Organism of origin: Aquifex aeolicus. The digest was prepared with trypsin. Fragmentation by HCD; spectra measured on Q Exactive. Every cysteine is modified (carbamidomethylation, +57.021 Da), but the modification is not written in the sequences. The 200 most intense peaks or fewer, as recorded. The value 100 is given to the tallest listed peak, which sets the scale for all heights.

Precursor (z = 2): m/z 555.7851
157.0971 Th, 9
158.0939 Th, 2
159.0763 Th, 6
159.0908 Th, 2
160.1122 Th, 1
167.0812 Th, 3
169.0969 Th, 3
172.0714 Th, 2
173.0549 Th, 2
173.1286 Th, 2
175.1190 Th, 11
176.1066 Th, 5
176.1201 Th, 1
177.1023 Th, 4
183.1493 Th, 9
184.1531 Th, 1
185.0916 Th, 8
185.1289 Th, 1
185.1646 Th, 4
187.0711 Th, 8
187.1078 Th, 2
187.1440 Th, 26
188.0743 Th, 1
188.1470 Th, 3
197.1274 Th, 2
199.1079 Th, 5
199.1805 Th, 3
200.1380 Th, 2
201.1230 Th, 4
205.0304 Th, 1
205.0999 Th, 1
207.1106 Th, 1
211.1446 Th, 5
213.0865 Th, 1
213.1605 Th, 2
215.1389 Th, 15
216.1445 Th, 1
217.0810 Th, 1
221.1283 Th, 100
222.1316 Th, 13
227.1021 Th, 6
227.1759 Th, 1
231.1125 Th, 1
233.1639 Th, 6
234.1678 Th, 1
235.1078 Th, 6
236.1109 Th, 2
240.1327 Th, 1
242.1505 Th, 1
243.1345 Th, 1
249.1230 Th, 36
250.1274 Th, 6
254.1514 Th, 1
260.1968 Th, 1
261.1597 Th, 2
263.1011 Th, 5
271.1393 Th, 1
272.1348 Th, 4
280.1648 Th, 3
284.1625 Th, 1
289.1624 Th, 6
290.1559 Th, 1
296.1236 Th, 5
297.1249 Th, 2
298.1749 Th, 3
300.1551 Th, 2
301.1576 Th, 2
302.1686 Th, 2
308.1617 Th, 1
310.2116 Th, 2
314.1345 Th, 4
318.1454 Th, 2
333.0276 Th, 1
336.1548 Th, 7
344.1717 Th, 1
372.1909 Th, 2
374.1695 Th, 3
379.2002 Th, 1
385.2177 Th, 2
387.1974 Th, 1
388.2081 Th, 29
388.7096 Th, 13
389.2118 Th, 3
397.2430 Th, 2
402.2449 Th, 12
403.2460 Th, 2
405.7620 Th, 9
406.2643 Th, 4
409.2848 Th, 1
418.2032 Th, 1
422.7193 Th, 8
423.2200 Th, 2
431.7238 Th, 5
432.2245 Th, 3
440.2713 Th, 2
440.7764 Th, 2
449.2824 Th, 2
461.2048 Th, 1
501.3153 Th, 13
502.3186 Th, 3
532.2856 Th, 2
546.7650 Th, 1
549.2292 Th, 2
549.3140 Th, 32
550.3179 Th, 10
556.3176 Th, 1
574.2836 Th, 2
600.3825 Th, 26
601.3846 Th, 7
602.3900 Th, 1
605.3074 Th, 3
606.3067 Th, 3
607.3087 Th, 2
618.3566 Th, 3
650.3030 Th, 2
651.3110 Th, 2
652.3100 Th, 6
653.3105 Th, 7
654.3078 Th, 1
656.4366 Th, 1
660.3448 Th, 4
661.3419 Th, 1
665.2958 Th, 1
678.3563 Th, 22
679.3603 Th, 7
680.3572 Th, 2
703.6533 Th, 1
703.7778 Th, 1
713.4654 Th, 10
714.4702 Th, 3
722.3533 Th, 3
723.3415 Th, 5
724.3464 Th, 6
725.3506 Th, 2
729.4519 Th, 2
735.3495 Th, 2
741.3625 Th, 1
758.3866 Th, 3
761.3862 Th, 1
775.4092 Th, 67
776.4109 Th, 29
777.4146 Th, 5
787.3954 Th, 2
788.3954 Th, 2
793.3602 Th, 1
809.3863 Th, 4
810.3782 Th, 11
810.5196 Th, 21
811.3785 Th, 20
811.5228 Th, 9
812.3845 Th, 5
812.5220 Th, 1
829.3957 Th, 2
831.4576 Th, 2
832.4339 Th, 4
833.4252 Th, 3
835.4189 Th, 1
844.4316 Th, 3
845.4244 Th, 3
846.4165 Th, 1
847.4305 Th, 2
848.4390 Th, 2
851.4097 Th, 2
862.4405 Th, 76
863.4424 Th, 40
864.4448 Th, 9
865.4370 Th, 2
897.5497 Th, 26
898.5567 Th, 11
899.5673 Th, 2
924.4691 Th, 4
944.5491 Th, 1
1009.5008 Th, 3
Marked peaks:
157.0971: int. SP-CO
158.0939: y1-NH3
167.0812: int. SP-H2O
175.1190: y1
176.1201: y1 13C
185.0916: int. SP
199.1079: int. PE-CO
207.1106: int. FS-CO
221.1283: a2
222.1316: a2 13C
227.1021: int. PE
231.1125: b2-H2O
233.1639: int. FL-CO
234.1678: int. FL-CO 13C
235.1078: int. FS
236.1109: int. FS 13C
249.1230: b2
250.1274: b2 13C
261.1597: int. FL
272.1348: y2-NH3
289.1624: y2
296.1236: int. SPE-H2O
297.1249: int. SPE-H2O 13C
308.1617: a3
314.1345: int. SPE
318.1454: b3-H2O
336.1548: b3
374.1695: int. PEF
379.2002: y6-H2O^2
385.2177: y3-NH3
388.2081: y6^2
388.7096: y6^2 13C
389.2118: y6^2 13C2
402.2449: y3
403.2460: y3 13C
422.7193: y7-H2O^2
423.2200: y7-H2O^2 13C
431.7238: y7^2
432.2245: y7^2 13C
461.2048: int. FSPE
532.2856: y4-NH3
549.3140: y4
550.3179: y4 13C
660.3448: y5-H2O
661.3419: y5-H2O 13C
678.3563: y5
679.3603: y5 13C
758.3866: y6-NH3
775.4092: y6
776.4109: y6 13C
777.4146: y6 13C2
844.4316: y7-H2O
862.4405: y7
863.4424: y7 13C
864.4448: y7 13C2
1009.5008: y8
Sequence: TFSPEFLNR
Est. probability: 99%
Could also be: nothing close
PTMs: none
Precursor mass error: +4.6 ppm
Organism: Aquifex aeolicus
Stretches of unproven order: none
Apparently also in the isolation window: TLSPIVVINR, charge 2, m/z 556.35; its peaks: b2 215.1389, b3 302.1686, y4 501.3153, y5 600.3825, y6 713.4654, y7 810.5196, y8 897.5497